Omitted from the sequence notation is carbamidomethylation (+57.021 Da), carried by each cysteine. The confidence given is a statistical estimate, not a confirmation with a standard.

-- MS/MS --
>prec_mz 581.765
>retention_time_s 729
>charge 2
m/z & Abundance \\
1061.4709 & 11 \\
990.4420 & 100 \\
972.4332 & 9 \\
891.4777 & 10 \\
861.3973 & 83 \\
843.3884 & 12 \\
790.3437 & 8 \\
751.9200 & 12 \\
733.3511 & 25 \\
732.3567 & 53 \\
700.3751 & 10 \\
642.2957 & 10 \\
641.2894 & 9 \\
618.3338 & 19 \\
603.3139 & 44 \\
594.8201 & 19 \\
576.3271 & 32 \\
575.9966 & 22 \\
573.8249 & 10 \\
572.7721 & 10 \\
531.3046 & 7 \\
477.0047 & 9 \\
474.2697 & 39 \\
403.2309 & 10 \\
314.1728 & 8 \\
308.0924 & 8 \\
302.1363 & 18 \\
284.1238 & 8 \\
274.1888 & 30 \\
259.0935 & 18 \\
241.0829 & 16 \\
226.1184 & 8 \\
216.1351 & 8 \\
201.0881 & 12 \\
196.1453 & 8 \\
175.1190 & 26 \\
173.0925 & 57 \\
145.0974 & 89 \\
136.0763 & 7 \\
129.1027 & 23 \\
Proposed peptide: TAEEEEAEVR
Posterior probability: 0.99
Other contenders: none
PTMs: none | Chemical formula: C46H75N13O22 | Explained intensity: 69% | Protein match: DISP complex protein LRCH3 (LRCH3, Q96II8) | Organism: Homo sapiens | Specificity: one end was not made by the enzyme | Order not shown by the fragments: none
Interpreted peaks: {"175.12": "y1 +R", "274.19": "y2 +V", "403.23": "y3 +E", "474.27": "y4 +A", "603.31": "y5 +E", "732.36": "y6 +E", "861.40": "y7 +E", "990.44": "y8 +E", "1061.47": "y9 +A", "173.09": "b2 +TA", "302.14": "b3 +E", "843.39": "y7-H2O", "972.43": "y8-H2O", "284.12": "b3-H2O", "145.10": "a2", "201.09": "internal AE", "241.08": "internal EE-H2O", "259.09": "internal EE"}

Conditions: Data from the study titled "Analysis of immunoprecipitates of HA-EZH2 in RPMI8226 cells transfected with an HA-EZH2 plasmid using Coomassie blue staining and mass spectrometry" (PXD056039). Sample from Homo sapiens. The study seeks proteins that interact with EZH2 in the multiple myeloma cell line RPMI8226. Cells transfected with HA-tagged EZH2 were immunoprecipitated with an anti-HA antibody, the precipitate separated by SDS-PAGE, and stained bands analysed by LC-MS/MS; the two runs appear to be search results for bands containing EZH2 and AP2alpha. Recorded for this sample: strain: RPMI8226; material: myeloma cell line immunoprecipitate; genotype: transfected with HA-EZH2 plasmid; treatment: anti-HA immunoprecipitation (bait HA-EZH2); extract: anti-HA immunoprecipitate, SDS-PAGE gel band, trypsin digest. The proteins had been digested by trypsin. The instrument was LTQ Orbitrap, and the fragmentation method was HCD.